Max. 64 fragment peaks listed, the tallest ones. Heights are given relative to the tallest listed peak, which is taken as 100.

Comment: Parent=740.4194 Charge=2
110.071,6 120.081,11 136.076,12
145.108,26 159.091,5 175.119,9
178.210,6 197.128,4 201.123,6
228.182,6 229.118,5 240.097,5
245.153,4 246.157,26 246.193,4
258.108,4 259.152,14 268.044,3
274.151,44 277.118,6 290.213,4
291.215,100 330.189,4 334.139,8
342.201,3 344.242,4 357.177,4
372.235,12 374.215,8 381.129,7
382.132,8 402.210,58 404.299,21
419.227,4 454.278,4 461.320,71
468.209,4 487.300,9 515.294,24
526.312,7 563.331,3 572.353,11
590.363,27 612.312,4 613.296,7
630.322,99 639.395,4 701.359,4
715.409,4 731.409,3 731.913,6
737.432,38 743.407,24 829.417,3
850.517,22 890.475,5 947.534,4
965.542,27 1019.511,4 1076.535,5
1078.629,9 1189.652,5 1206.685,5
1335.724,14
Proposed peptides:
1. (+144.10)-EQIDIFEGIK(+144.10) - 99%
Mass error: +1.2 ppm | Backbone bonds with an ion: 9 of 9 | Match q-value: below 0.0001
Fragment assignments: y1 (291.215) | b4 (630.322) | y3 (461.320) | b2 (402.210) | b1 (274.151) | y5 (737.432) | y7 (965.542) | y4 (590.363) | tag ion (145.108) | a1 (246.157) | b3 (515.294) | b5 (743.407) | y6 (850.517) | y2 (404.299) | imm(F) (120.081) | y4-H2O (572.353) | y8 (1078.629) | a3 (487.300) | a2 (374.215) | int FEG (334.139) | b4-NH3 (613.296) | int FE (277.118) | int ID-CO (201.123) | b8 (1076.535) | b6 (890.475) | int ID (229.118) | y9 (1206.685) | y9-NH3 (1189.652) | int QID (357.177) | y7-H2O (947.534) | b7 (1019.511) | b4-H2O (612.312) | a5 (715.409) | int IDI (342.201) | parent-H2O^2 (731.409)

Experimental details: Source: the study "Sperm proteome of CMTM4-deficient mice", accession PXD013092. Biological source: Mus musculus. Conditions of this sample: material: sperm; itraq mix: Cmtm4 knockout and wild type. Digestion was done with trypsin. Measured on Q Exactive.